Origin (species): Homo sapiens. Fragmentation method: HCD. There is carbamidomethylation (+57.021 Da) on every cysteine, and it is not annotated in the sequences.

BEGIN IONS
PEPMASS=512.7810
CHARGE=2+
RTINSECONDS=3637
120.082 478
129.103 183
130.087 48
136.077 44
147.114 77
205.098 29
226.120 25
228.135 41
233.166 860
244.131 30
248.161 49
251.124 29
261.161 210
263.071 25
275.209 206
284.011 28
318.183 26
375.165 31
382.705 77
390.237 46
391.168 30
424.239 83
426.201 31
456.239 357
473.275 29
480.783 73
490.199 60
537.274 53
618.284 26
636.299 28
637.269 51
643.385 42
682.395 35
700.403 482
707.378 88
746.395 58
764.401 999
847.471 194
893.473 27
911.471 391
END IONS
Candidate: IFGGLM[+15.9949]DKK
Estimated confidence: 99%
Elemental formula: C46H77N11O13S; Precursor error: +5.0 ppm; Intensity explained: 92%; Source protein: F-box only protein 42 (FBXO42, Q6P3S6); Protein positions: 690-698; Taxon: Homo sapiens; Precursor neutral mass: 1023.547 Da; Order not shown by the fragments: G4-L5
Marked peaks: {"y1": 147.114, "y2": 275.209, "y3": 390.237, "y4": 537.274, "y6": 707.378, "y7": 764.401, "y7^2+": 382.705, "y8": 911.471, "y8^2+": 456.239, "b2": 261.161, "b3": 318.183, "y1-H2O": 129.103, "y1-NH3": 130.087, "y4-CH4SO": 473.275, "y6-CH4SO": 643.385, "y7-CH4SO": 700.403, "y7-H2O": 746.395, "y8-CH4SO": 847.471, "y8-CH4SO^2+": 424.239, "a2": 233.166, "p-CH4SO^2+": 480.783, "internal-FG": 205.098, "internal-GGL": 228.135, "internal-DK": 244.131, "internal-M[+15.9949]D": 263.071, "internal-M[+15.9949]DK": 391.168, "imm. F": 120.082}